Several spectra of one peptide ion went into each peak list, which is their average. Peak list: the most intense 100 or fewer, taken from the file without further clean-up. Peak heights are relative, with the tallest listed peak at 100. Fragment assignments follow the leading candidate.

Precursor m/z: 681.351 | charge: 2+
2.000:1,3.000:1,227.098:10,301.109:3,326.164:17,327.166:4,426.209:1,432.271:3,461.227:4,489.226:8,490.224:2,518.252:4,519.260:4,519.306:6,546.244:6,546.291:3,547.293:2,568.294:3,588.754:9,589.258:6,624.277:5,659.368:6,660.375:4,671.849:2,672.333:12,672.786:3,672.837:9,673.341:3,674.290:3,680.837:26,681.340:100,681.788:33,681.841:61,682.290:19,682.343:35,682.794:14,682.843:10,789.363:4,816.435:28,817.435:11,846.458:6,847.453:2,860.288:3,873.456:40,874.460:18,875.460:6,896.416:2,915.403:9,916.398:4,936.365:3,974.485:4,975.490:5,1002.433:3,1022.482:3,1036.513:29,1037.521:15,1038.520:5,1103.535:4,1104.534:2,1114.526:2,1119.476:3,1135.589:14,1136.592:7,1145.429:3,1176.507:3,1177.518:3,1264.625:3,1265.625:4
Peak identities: 681.340: precursor^2, 681.841: precursor^2 13C, 873.456: y9, 682.343: precursor^2 13C2, 1036.513: y10, 816.435: y8, 874.460: y9 13C, 326.164: b3, 1037.521: y10 13C, 1135.589: y11, 672.333: precursor-18^2, 817.435: y8 13C, 227.098: b2, 682.843: precursor^2 13C3, 672.837: precursor-18^2 13C, 489.226: b4, 1136.592: y11 13C, 519.306: y5, 546.244: b5, 875.460: y9 13C2, 1038.520: y10 13C2, 327.166: b3 13C, 1265.625: y12 13C, 461.227: a4, 518.252: a5, 568.294: y11^2, 1264.625: y12, 432.271: y4, 673.341: precursor-18^2 13C2, 490.224: b4 13C, 1114.526: b11
Sequence: PEVYGPAESAITK, probability 0.99
Modifications: none | Share of listed intensity explained: 70% | Bonds covered: 8 of 12 | Residues the ladder does not order: P6-E8, A10-I11, T12-K13

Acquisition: Sample from Zea mays. Fragmentation was done with CID.